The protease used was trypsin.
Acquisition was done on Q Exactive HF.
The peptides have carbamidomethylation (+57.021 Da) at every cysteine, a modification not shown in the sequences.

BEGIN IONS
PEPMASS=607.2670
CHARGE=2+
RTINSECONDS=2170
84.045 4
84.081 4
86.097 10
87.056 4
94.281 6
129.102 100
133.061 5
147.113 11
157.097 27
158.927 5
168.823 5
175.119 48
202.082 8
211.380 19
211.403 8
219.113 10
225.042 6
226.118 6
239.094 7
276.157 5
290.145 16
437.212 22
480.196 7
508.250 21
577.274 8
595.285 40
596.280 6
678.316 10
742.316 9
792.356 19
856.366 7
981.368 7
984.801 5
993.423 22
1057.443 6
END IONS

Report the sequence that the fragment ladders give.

The precursor, m/z 607.2670 with charge state 2+, has neutral mass 1212.519 Da.

y ladder as read from the C-terminus, with water plus a proton (19.018) as the base:
y1 175.119: +156.101 = R
y2 290.145: +115.026 = D
y3 437.212: +147.067 = F
y4 508.250: +71.038 = A
y5 595.285: +87.035 = S
y6 742.316: +147.031 = M(+15.99)
y7 856.366: +114.050 = N
y9 1057.443: +201.077 = a gap that may be N + S (this step gives no order)
Step from the last y ion to MH+: 156.08 = a gap that may be R, or G + V (this step gives no order)

Partial sequence: [156.08 Da][201.077 Da]NM(ox)SAFDR.

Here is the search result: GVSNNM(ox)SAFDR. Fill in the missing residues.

156.08: GV, 156.090 by calculation
201.077: SN, 201.075 by calculation
Its calculated mass is 1212.519 Da, and the precursor gives 1212.519.

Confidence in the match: high
Marked peaks: 175.119 y1+; 290.145 y2+; 437.212 y3+; 508.250 y4+; 595.285 y5+; 742.316 y6+; 856.366 y7+; 1057.443 y9+; 157.097 b2+; 577.274 y5-H2O+; 678.316 y6-CH4SO+; 792.356 y7-CH4SO+; 226.118 b3-H2O+; 129.102 a2+; 202.082 internal SN; 219.113 internal AF; 87.056 imm. N